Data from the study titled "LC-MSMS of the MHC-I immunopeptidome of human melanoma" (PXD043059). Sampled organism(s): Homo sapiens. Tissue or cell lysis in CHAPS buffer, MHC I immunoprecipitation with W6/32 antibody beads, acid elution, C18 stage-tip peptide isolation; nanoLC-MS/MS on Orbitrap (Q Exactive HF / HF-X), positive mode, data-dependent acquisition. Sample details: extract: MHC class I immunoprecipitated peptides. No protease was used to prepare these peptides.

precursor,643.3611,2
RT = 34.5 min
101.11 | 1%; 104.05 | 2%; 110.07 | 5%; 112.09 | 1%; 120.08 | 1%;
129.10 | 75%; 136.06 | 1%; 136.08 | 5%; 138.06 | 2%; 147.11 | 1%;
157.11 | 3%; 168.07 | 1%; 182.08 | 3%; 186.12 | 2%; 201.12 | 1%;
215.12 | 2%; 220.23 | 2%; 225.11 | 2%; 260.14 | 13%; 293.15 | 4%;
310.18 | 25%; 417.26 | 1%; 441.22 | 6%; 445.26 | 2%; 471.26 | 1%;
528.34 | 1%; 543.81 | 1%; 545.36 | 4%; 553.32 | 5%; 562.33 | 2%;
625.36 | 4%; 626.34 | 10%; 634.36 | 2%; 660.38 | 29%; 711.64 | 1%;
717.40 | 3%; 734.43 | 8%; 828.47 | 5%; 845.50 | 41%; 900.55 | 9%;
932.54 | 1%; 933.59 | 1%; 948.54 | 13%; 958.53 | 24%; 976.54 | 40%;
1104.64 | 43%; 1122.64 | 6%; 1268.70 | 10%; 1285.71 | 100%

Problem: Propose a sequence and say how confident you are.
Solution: RLFKDGKMKY
Confidence in the match: almost certain, 99%
Runners-up: none close

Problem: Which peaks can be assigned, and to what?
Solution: 1285.71 is parent; 1104.64 is b9; 845.50 is b7; 976.54 is b8; 660.38 is b5; 310.18 is y2; 958.53 is b8-H2O; 260.14 is internal KM; 948.54 is a8; 626.34 is y5; 441.22 is y3; 136.08 is imm. Y; 828.47 is b7-NH3; 545.36 is b4; 293.15 is y2-NH3; 182.08 is y1; 717.40 is b6; 186.12 is internal GK; 634.36 is parent-H2O(2+); 104.05 is imm. M; 101.11 is imm. K; 112.09 is imm. R-NH3; 417.26 is b3; 120.08 is imm. F; 528.34 is b4-NH3; 543.81 is b9-H2O(2+)

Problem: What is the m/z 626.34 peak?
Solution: The ion y5 gives the peak at m/z 626.34; it corresponds to the last 5 residues (GKMKY), charge 1+.

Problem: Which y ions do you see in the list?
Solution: y1, y2, y3 and y5.